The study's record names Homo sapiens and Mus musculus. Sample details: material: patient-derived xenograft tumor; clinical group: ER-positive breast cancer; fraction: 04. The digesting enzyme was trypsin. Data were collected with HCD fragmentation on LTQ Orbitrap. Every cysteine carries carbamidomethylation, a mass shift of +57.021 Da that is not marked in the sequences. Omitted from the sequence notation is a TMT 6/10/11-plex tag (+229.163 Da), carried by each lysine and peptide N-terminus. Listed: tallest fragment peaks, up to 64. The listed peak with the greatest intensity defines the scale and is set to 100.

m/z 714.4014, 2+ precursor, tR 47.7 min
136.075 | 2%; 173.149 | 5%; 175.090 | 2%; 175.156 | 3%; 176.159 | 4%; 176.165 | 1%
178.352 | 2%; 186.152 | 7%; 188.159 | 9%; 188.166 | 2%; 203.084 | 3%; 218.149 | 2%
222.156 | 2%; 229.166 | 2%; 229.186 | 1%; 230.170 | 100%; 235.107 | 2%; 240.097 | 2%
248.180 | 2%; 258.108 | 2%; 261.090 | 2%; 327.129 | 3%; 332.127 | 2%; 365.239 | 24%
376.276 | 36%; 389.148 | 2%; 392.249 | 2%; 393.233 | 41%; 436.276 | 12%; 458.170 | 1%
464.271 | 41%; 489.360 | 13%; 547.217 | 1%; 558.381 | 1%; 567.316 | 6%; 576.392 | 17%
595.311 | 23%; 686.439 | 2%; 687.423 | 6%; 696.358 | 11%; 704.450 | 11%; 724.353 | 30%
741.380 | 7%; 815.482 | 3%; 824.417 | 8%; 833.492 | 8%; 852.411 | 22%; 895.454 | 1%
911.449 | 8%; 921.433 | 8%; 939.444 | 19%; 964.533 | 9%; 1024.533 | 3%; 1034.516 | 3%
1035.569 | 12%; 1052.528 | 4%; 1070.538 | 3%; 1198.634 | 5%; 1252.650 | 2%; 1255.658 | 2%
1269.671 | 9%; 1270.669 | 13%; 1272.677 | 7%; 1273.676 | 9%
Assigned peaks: imm Y = 136.075; internal AM-CO = 175.090; internal AM = 203.084; intact tag = 230.170; internal EQ-H2O = 240.097; internal EQ = 258.108; internal ME = 261.090; internal AME = 332.127; a1+ = 365.239; y1+ = 376.276; internal MEQ = 389.148; b1+ = 393.233; a2+ = 436.276; b2+ = 464.271; y2+ = 489.360; y3-H2O+ = 558.381; a3+ = 567.316; y3+ = 576.392; b3+ = 595.311; y4-H2O+ = 686.439; y4-NH3+ = 687.423; a4+ = 696.358; y4+ = 704.450; b4+ = 724.353; y5-H2O+ = 815.482; a5+ = 824.417; y5+ = 833.492; b5+ = 852.411; a6+ = 911.449; b6-H2O+ = 921.433; b6+ = 939.444; y6+ = 964.533; a7+ = 1024.533; b7-H2O+ = 1034.516; y7+ = 1035.569; b7+ = 1052.528
Assignment: YAMEQSIK
Match confidence: 0.99
Molecular formula: C58[13C]8H108N12[15N]2O18S
Theoretical neutral mass: 1426.7896 Da
Intensity explained: 82%
Neutral mass: 1426.788 Da